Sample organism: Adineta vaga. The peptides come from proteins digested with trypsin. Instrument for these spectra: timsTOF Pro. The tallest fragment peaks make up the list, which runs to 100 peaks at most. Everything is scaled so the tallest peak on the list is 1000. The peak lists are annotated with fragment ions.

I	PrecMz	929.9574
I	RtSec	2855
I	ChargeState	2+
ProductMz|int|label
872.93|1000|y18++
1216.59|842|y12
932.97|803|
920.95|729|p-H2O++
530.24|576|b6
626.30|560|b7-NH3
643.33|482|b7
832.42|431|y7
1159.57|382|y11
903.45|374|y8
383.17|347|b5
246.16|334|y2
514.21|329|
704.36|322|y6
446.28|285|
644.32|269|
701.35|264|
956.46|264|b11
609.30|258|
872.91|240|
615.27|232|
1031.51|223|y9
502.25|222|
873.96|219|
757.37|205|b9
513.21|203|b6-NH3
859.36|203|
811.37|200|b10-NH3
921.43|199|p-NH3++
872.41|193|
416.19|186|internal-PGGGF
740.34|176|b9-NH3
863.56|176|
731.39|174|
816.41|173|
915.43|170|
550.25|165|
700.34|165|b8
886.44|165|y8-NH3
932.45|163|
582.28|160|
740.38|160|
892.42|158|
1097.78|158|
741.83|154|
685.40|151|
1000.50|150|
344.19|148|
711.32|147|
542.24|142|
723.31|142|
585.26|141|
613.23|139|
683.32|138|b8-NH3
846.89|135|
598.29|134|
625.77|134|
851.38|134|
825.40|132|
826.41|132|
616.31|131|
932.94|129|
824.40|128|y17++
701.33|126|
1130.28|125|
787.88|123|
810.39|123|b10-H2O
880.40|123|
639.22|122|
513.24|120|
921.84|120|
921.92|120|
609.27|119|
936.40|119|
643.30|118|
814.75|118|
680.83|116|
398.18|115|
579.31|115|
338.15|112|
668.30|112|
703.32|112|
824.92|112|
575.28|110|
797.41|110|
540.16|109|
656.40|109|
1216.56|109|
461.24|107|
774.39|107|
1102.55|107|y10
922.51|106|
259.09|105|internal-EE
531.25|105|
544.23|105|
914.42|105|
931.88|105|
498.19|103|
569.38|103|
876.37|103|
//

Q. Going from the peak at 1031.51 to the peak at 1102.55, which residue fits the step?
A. A residue mass of 71.04, that of alanine (A), matches the observed gap of 71.04.

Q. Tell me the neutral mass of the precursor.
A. Take the m/z, subtract 1.00728, multiply what remains by 2, and you get 1857.900 Da.

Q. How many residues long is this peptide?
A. The peptide has 19 residues.

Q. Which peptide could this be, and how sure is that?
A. NPGGGFLGGAQAQEESIAR, almost certain

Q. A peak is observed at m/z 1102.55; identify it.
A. m/z 1102.55, ion y10, the last 10 residues (AQAQEESIAR), charge 1+.

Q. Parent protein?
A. Microbial-type PARG catalytic domain-containing protein (EDS130_LOCUS29893, A0A815CS73, Adineta ricciae), residues 172 to 190; it is shared, with other genes numbering 3.

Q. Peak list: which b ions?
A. b5, b6, b7, b8, b9 and b11.

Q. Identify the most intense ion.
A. Identity of m/z 872.93: y18++ - the last 18 residues (PGGGFLGGAQAQEESIAR), charge 2+.